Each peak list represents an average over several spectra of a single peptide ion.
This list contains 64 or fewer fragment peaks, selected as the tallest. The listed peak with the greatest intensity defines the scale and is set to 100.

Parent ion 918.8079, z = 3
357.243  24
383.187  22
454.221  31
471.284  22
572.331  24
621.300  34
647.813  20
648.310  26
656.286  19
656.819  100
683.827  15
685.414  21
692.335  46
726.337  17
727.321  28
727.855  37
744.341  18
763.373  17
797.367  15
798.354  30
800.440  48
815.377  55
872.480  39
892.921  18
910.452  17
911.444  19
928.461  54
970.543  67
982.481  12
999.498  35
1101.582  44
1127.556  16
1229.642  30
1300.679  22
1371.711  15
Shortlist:
#1 QGTLASDAALAQNAAAAQMVADLTNPIK (prob. 0.99)
Monoisotopic mass: 2753.4018 Da
Annotated peaks: 357.243 y3 +PIK; 471.284 y4 +N; 572.331 y5 +T; 685.414 y6 +L; 800.440 y7 +D; 970.543 y9 +VA; 1101.582 y10 +M; 1229.642 y11 +Q; 1300.679 y12 +A; 1371.711 y13 +A; 744.341 b8; 815.377 b9 +A; 928.461 b10 +L; 999.498 b11 +A; 1127.556 b12 +Q; 383.187 b4-NH3; 454.221 b5-NH3; 656.286 b7-NH3; 726.337 b8-H2O; 727.321 b8-NH3; 797.367 b9-H2O; 798.354 b9-NH3; 910.452 b10-H2O; 911.444 b10-H2O M+1

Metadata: Sample organism: Zea mays. Acquired with CID fragmentation.